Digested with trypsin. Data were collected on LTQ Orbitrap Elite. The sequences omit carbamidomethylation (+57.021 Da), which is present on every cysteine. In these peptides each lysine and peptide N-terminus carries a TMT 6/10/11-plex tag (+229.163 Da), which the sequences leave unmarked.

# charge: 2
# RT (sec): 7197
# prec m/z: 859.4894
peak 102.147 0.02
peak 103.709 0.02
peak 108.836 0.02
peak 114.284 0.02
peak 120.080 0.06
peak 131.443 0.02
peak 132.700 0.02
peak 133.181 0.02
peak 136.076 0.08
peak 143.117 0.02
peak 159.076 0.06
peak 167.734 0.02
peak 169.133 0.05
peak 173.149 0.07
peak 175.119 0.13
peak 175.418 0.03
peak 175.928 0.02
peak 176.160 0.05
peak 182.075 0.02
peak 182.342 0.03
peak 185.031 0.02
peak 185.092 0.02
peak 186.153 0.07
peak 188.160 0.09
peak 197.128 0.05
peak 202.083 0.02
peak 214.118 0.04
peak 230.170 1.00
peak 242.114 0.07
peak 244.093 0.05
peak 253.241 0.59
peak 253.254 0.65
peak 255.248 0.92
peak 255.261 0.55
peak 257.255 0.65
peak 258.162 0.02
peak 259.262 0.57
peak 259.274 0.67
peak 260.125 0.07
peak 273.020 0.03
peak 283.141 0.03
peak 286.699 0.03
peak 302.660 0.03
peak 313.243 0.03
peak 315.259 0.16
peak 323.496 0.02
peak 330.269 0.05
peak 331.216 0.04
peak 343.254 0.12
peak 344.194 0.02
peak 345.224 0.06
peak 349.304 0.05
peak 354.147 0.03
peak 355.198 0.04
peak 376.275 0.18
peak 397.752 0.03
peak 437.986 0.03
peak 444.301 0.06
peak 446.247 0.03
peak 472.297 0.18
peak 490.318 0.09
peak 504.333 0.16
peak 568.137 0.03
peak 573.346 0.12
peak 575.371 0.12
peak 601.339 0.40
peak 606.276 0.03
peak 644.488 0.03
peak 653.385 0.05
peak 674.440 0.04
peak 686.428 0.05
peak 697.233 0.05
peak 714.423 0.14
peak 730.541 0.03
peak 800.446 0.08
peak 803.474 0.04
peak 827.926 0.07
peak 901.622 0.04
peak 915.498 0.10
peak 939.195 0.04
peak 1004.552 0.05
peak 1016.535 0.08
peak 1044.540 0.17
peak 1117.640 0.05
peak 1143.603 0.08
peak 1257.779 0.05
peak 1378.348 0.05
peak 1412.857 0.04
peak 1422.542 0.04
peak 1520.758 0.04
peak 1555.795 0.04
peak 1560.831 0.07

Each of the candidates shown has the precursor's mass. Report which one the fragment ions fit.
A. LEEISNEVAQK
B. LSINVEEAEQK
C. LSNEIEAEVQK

A, which is LEEISNEVAQK.

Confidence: 99%
Fragment matches:
- cleaved tag, 230.170
- a1, 315.259
- b1, 343.254
- y1, 376.275
- a2, 444.301
- b2, 472.297
- y2, 504.333
- a3, 573.346
- y3, 575.371
- b3, 601.339
- y4, 674.440
- a4, 686.428
- b4, 714.423
- y5, 803.474
- b6, 915.498
- y7, 1004.552
- b7, 1044.540
- y8, 1117.640
- b8, 1143.603